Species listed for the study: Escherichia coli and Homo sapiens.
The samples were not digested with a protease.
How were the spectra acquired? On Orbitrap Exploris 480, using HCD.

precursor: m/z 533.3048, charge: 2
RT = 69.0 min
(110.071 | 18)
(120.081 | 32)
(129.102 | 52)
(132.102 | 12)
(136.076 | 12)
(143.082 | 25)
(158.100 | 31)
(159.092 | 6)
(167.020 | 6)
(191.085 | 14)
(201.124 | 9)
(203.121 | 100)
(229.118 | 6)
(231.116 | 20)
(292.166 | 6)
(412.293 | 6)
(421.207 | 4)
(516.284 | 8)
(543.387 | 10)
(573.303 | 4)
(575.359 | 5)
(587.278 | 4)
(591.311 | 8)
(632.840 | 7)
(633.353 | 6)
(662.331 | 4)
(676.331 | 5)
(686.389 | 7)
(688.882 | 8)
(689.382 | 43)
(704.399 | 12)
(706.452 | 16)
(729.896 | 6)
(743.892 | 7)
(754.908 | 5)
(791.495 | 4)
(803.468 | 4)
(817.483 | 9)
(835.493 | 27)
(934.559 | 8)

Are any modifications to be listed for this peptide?
Nope.

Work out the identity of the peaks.
y1+	132.102
immonium Y	136.076
a2+	203.121
b2+	231.116
internal KLGL	412.293
internal EYK	421.207
y5+	543.387
y6+	706.452
y7-H2O+	817.483
y7+	835.493
y8+	934.559

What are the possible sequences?
* MVEYKLGLL (99%)